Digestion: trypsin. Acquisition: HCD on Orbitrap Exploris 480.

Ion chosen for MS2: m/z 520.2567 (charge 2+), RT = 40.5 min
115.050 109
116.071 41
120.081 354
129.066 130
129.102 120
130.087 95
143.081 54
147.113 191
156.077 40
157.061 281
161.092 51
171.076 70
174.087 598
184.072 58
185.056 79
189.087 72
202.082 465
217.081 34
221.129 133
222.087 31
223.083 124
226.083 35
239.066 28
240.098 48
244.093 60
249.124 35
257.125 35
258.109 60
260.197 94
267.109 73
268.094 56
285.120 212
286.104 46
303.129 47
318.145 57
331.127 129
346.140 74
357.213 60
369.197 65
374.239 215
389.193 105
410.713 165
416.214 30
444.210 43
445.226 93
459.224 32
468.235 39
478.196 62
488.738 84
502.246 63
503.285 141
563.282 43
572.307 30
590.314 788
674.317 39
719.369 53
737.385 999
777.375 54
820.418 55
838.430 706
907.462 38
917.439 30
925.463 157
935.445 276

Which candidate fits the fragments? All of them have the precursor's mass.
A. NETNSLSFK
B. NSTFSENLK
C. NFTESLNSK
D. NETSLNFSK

Candidate B, NSTFSENLK. b and y ions with a match: 3 for A, 11 for B, 2 for C and 3 for D.

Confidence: confident, 99%
Matched peaks: {"immonium F": 120.081, "y1-H2O": 129.102, "y1-NH3": 130.087, "y1": 147.113, "ST-CO internal": 161.092, "ST-H2O internal": 171.076, "a2": 174.087, "b2-H2O": 184.072, "b2-NH3": 185.056, "ST internal": 189.087, "b2": 202.082, "SE internal": 217.081, "TF-CO internal": 221.129, "EN-H2O internal": 226.083, "EN internal": 244.093, "TF internal": 249.124, "y2": 260.197, "b3-H2O": 285.120, "b3-NH3": 286.104, "b3": 303.129, "SEN internal": 331.127, "y3-NH3": 357.213, "y6^2+": 369.197, "y3": 374.239, "y7-H2O^2+": 410.713, "SENL internal": 444.210, "FSEN internal": 478.196, "y4": 503.285, "y5-H2O": 572.307, "y5": 590.314, "y6-H2O": 719.369, "y6": 737.385, "y7-H2O": 820.418, "y7": 838.430, "y8": 925.463}